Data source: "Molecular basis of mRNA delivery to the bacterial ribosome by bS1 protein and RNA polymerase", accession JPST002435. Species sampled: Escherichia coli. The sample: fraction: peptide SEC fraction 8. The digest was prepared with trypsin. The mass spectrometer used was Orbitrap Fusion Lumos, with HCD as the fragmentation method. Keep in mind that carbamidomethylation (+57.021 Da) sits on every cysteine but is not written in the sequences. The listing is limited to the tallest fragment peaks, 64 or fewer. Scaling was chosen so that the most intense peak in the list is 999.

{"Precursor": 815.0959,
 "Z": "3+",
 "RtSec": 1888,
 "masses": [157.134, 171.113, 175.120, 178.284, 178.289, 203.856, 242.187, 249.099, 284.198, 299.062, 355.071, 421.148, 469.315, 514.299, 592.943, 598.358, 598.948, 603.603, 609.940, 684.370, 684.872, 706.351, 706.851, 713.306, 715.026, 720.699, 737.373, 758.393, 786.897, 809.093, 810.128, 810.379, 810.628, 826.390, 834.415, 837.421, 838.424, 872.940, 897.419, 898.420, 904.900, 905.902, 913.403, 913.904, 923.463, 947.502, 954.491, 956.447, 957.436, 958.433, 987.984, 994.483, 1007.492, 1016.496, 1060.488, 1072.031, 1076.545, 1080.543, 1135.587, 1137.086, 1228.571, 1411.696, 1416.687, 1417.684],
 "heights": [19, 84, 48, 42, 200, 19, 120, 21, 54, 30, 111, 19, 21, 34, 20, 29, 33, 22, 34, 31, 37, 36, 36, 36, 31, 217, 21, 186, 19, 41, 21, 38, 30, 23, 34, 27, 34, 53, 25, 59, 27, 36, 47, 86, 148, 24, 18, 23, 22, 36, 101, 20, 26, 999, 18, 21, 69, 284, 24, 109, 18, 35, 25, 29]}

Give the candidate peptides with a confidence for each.
* AVIKGETATRPQDEITVQMAER | high

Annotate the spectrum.
171.113 (b2), 175.120 (y1), 242.187 (IK internal), 284.198 (b3), 469.315 (b5), 514.299 (b10²⁺), 598.358 (b6), 684.370 (b13²⁺), 684.872 (b13²⁺ iso1), 720.699 (y19³⁺), 758.393 (y20³⁺), 786.897 (y13²⁺), 809.093 (p-H2O³⁺), 834.415 (y7), 837.421 (y14²⁺), 872.940 (y15²⁺), 923.463 (y16²⁺), 947.502 (y8), 987.984 (y17²⁺), 1007.492 (y18-H2O²⁺), 1016.496 (y18²⁺), 1072.031 (y19-NH3²⁺), 1076.545 (y9), 1080.543 (y19²⁺), 1137.086 (y20²⁺), 1416.687 (y12), 1417.684 (y12 iso1)